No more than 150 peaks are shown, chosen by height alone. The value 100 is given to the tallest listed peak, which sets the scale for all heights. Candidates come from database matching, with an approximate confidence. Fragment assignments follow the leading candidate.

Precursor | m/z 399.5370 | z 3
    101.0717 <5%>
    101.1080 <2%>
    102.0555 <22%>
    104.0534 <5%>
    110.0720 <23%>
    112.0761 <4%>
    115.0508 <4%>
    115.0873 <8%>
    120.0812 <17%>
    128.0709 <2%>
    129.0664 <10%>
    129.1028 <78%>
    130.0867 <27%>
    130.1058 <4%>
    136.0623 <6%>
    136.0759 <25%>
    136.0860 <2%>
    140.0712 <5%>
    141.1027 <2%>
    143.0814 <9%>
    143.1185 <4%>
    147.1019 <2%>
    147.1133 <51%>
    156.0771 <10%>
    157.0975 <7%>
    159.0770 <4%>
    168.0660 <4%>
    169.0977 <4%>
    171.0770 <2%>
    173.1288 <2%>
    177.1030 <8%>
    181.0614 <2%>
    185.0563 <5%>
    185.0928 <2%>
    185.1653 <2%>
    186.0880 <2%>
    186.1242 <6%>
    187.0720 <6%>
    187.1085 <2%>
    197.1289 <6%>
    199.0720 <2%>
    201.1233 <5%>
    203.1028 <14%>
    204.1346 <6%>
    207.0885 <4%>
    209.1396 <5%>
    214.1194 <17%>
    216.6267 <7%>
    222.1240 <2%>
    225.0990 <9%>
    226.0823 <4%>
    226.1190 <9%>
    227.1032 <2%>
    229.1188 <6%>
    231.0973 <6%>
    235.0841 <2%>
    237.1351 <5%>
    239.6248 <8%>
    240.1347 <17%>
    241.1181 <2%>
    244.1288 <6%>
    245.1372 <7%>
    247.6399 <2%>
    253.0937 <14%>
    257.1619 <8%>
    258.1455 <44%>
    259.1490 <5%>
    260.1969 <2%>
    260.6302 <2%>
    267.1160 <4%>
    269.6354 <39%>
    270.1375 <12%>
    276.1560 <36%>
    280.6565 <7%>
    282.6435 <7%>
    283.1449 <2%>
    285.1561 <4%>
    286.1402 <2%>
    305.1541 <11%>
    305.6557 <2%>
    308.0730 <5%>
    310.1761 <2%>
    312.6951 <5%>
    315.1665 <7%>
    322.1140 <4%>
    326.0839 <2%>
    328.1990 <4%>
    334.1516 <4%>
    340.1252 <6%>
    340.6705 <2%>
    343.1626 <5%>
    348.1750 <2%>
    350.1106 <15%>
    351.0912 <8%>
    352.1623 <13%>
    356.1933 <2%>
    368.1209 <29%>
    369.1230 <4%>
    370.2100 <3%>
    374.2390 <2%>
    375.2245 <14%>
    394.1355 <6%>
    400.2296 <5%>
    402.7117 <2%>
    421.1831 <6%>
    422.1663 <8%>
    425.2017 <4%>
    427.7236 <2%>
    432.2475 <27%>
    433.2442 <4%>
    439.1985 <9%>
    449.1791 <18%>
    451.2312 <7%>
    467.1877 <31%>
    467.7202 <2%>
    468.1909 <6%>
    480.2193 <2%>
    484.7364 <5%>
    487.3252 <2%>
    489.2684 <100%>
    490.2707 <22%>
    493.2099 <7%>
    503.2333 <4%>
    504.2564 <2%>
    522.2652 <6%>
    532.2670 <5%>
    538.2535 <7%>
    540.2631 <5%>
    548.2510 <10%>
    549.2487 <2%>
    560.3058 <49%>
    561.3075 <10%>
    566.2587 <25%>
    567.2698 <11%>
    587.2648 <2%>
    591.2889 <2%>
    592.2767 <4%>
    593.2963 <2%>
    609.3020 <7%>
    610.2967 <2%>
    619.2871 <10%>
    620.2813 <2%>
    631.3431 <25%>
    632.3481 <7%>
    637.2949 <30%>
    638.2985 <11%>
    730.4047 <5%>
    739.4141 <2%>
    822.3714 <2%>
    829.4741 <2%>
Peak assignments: 101.0717: internal AG-CO, 101.1080: immonium K, 102.0555: immonium E, 110.0720: immonium H, 115.0508: internal GG, 115.0873: internal AA-CO, 129.0664: internal AG, 129.1028: y1-H2O, 130.0867: y1-NH3, 130.1058: y1-H2O iso1, 143.0814: internal AA, 147.1133: y1, 157.0975: internal GV, 186.0880: internal AGG, 201.1233: internal VE-CO, 209.1396: internal HV-CO, 214.1194: internal GGV, 216.6267: y4²⁺, 225.0990: internal N[Deamidated]H-CO, 229.1188: internal VE, 237.1351: internal HV, 245.1372: y5²⁺, 253.0937: internal N[Deamidated]H, 258.1455: y2-H2O, 259.1490: y2-H2O iso1, 276.1560: y2, 280.6565: y6²⁺, 285.1561: internal AGGV, 286.1402: internal GVE, 340.1252: a3, 343.1626: internal GGVE, 350.1106: b3-H2O, 351.0912: b3-NH3, 352.1623: internal N[Deamidated]HV, 368.1209: b3, 369.1230: b3 iso1, 375.2245: y3, 432.2475: y4, 449.1791: b4-H2O, 451.2312: internal N[Deamidated]HVV, 467.1877: b4, 468.1909: b4 iso1, 489.2684: y5, 490.2707: y5 iso1, 548.2510: b5-H2O, 560.3058: y6, 561.3075: y6 iso1, 566.2587: b5, 609.3020: a6, 619.2871: b6-H2O, 631.3431: y7, 632.3481: y7 iso1, 637.2949: b6, 638.2985: b6 iso1, 730.4047: y8, 822.3714: b9, 829.4741: y9
Suggested sequence: DN[Deamidated]HVVAAGGVEK (almost certain)
Formula: C50H81N15O19
Calculated monoisotopic mass: 1195.5833 Da
Precursor mass error: +4.9 ppm
Measured neutral mass: 1195.589 Da

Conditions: Origin (species): Homo sapiens. Sample conditions: material: colorectal tissue, microdissected cells (FFPE); clinical group: adenoma. Digestion was done with trypsin. Fragmentation was done with HCD.